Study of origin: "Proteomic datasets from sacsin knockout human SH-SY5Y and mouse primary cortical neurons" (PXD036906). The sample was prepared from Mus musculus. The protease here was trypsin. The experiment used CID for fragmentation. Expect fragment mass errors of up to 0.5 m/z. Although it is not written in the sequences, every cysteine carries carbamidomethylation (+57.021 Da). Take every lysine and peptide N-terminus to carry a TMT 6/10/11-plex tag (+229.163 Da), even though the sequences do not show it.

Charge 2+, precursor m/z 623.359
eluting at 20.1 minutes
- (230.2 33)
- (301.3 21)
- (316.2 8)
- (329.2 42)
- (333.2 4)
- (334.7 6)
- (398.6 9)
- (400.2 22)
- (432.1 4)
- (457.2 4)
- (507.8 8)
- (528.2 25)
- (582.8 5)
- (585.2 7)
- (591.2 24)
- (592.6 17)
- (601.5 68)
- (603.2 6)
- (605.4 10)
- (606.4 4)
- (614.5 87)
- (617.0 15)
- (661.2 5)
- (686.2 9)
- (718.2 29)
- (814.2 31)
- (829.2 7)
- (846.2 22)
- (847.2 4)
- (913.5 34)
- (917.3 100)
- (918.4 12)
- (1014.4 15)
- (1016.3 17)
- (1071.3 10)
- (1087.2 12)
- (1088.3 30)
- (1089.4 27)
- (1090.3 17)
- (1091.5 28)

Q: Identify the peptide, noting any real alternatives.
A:
1) VAQGTQVTGR (99%)

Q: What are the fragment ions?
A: 301.3: a1, 316.2: y3-NH3, 329.2: b1, 333.2: y3, 400.2: b2, 432.1: y4, 528.2: b3, 585.2: b4, 614.5: prec-H2O++, 661.2: y6, 686.2: b5, 718.2: y7, 814.2: b6, 829.2: y8-NH3, 846.2: y8, 847.2: y8 isotope, 913.5: b7, 917.3: y9, 918.4: y9 isotope, 1014.4: b8, 1071.3: b9

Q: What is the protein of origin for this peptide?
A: Proliferation-associated protein 2G4 (Pa2g4, P50580), residues 129 to 138.

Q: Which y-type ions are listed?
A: y3, y4, y6, y7, y8 and y9.

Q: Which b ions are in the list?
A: b1, b2, b3, b4, b5, b6, b7, b8 and b9.

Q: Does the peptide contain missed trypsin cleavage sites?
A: None were missed.